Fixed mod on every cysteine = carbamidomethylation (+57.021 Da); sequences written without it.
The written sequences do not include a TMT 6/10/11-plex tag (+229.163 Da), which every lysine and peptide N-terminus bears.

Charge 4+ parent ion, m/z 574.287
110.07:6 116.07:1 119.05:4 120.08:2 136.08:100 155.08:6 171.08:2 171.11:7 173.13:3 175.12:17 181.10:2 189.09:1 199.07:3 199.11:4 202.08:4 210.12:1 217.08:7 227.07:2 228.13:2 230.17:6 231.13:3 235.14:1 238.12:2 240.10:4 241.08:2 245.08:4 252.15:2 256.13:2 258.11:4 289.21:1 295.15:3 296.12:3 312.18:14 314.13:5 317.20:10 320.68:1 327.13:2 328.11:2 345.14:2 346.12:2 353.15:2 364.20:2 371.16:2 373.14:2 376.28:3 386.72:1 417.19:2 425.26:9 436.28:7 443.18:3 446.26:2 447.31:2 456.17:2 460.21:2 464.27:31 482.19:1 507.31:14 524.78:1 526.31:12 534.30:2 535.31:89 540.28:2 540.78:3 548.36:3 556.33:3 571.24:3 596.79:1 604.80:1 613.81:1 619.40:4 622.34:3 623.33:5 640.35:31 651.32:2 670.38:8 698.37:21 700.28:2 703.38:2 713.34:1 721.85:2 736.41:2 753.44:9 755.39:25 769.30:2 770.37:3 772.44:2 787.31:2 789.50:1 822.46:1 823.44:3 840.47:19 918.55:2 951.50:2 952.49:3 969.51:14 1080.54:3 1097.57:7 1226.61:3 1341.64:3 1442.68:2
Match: SFAYGPTDEQESINTLHR, high, 99%
Molecular formula: C97[13C]4H153N26[15N]O34 | Cleavages seen: 17 of 17 | Protein match: Aldo/keto reductase (EU348_09665, A0A411DM72) | Measured neutral mass: 2293.119 Da | Specificity: one end was not made by the enzyme | Residues the ladder does not order: none
Assignments: immonium H = 110.07, immonium F = 120.08, immonium Y = 136.08, internal GP = 155.08, internal PT-CO = 171.11, y1+ = 175.12, internal PT-H2O = 181.10, internal TD-CO = 189.09, internal TD-H2O = 199.07, internal PT = 199.11, internal TD = 217.08, internal DE-H2O = 227.07, internal IN = 228.13, tag ion = 230.17, internal GPT-H2O = 238.12, internal EQ-H2O = 240.10, internal DE = 245.08, internal GPT = 256.13, internal EQ = 258.11, a1+ = 289.21, y2-NH3+ = 295.15, internal PTD-H2O = 296.12, y2+ = 312.18, internal PTD = 314.13, b1+ = 317.20, y5++ = 320.68, internal QES-H2O = 327.13, internal TDE-H2O = 328.11, internal QES = 345.14, internal TDE = 346.12, internal GPTD = 371.16, internal DEQ = 373.14, y3+ = 425.26, a2+ = 436.28, internal PTDE = 443.18, b2-H2O+ = 446.26, b2+ = 464.27, a3+ = 507.31, y4+ = 526.31, b3+ = 535.31, y9-H2O++ = 540.28, y9-NH3++ = 540.78, internal PTDEQ = 571.24, y10-H2O++ = 604.80, y10++ = 613.81, y5-H2O+ = 622.34, y5-NH3+ = 623.33, y5+ = 640.35, a4+ = 670.38, b4+ = 698.37, internal PTDEQE = 700.28, y12-NH3++ = 713.34, y12++ = 721.85, y6-NH3+ = 736.41, y6+ = 753.44, b5+ = 755.39, y13++ = 770.37, y7-H2O+ = 822.46, y7-NH3+ = 823.44, y7+ = 840.47, y8-H2O+ = 951.50, y8-NH3+ = 952.49, y8+ = 969.51, y9-NH3+ = 1080.54, y9+ = 1097.57, y10+ = 1226.61, y11+ = 1341.64, y12+ = 1442.68

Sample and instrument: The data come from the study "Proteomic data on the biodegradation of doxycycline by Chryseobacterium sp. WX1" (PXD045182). Source species: Chryseobacterium sp. P567. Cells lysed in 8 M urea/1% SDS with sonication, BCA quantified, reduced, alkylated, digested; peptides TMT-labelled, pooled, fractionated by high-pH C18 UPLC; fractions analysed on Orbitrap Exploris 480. The sample: strain: WX1; material: cells; time: 24 h; medium: doxycycline degradation medium. The proteins were cleaved with trypsin. Instrument: Orbitrap Exploris 480, HCD.